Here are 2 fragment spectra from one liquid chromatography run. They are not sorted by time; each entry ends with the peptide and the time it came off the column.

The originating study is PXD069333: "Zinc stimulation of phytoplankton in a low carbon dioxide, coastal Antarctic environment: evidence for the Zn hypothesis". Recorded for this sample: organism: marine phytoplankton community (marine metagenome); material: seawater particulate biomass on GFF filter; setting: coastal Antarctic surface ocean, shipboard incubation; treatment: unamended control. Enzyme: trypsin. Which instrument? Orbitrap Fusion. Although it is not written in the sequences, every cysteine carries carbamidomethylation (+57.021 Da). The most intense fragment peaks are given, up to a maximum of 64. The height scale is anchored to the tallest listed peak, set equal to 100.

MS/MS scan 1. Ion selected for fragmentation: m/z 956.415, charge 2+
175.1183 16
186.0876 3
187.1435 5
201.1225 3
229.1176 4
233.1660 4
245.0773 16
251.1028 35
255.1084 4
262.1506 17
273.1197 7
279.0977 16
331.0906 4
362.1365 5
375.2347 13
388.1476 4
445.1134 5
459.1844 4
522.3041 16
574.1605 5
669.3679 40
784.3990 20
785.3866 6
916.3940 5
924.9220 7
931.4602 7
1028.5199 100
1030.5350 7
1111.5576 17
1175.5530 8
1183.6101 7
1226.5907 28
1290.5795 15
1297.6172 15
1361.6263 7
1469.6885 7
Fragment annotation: y(1) +R (175.1183); y(2) +S (262.1506); y(3) +L (375.2347); y(4) +F (522.3041); y(5) +F (669.3679); y(6) +D (784.3990); y(7) +F (931.4602); y(8) +P (1028.5199); y(9) +M[+15.9949] (1175.5530); y(10) +D (1290.5795); y(11) +A (1361.6263); b(2) +DY (279.0977); y(9)-64 (1111.5576); y(10)-64 (1226.5907); y(11)-64 (1297.6172); b(3)-18 (362.1365); a(2) (251.1028); internal NA (186.0876); internal LS (201.1225); internal TGN-18 (255.1084); internal TGN (273.1197)
Candidate: DYTGNADM[+15.9949]PFDFFLSR (confidence 99%)
Recorded at 189.3 min

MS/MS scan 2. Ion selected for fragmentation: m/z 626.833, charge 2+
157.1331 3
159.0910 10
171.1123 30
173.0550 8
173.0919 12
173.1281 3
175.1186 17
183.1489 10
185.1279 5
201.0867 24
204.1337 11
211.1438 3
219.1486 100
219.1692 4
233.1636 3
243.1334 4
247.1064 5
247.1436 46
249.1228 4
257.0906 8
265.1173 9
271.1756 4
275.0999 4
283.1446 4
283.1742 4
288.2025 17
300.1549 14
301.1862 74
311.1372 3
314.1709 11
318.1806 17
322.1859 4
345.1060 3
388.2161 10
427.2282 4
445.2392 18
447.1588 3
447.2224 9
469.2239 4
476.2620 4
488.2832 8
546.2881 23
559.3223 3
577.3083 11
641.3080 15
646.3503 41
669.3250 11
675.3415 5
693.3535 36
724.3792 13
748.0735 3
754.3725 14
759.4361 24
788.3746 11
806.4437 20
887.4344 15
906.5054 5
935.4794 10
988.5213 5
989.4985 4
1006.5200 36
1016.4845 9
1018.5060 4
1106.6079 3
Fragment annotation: y(2) +GK (204.1337); y(3) +P (301.1862); y(4) +S (388.2161); y(5) +G (445.2392); y(6) +T (546.2881); y(7) +F (693.3535); y(8) +I (806.4437); y(9) +E (935.4794); y(10) +A (1006.5200); b(2) +FV (247.1436); b(3) +A (318.1806); b(4) +E (447.2224); y(3)-18 (283.1742); y(5)-18 (427.2282); y(7)-18 (675.3415); y(10)-17 (989.4985); a(2) (219.1486); internal VA (171.1123); internal AE-28 (173.0919); internal AE (201.0867); internal EI (243.1334); internal FT (249.1228); internal VAE (300.1549); internal AEI (314.1709)
Candidate: FVAEIFTGSPGK (confidence 99%)
Recorded at 117.9 min